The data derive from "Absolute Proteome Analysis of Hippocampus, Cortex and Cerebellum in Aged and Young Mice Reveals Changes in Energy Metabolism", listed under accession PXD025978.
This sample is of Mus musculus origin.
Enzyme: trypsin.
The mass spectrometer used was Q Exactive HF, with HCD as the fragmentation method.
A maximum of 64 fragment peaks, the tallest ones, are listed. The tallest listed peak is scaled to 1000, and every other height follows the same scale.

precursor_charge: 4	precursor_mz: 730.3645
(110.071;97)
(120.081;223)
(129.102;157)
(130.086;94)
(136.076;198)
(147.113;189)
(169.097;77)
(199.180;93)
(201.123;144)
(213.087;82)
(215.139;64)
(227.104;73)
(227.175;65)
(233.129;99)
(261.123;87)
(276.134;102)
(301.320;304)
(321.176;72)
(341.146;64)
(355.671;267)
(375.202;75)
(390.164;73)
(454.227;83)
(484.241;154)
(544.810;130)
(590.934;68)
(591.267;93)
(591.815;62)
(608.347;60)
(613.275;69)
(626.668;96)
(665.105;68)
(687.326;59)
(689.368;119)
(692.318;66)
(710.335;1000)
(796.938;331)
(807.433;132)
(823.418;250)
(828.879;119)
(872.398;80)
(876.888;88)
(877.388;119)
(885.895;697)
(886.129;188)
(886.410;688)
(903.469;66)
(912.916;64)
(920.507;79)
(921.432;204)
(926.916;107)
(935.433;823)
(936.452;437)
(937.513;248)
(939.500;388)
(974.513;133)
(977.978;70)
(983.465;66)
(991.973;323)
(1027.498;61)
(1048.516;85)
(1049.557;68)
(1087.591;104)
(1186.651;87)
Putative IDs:
  NGPDTERLPTSHTCFNVLLLPEYSSK 90%
Mods: none; Mass error: +0.3 ppm; Share of listed intensity explained: 53%; Bond coverage: 10 of 25; Protein: Ubiquitin-protein ligase E3A (Ube3a, O08759); Location: 825-850; Taxon: Mus musculus
Peak labels:
147.113	y1+ +K
321.176	y3+ +SS
484.241	y4+ +Y
613.275	y5+ +E
710.335	y6+ +P
355.671	y6++
823.418	y7+ +L
828.879	b15++
885.895	b16++ +N
590.934	b16+++
935.433	b17++ +V
991.973	b18++ +L
1048.516	b19++ +L
129.102	y1-H2O+
130.086	y1-NH3+
692.318	y6-H2O+
876.888	b16-H2O++
877.388	b16-NH3++
926.916	b17-NH3++
983.465	b18-NH3++
199.180	int(LL-CO)
213.087	int(PD)
227.104	int(PE)
227.175	int(LL)
390.164	int(PEY)
110.071	H immonium
120.081	F immonium
136.076	Y immonium
591.267	b16+++ M+1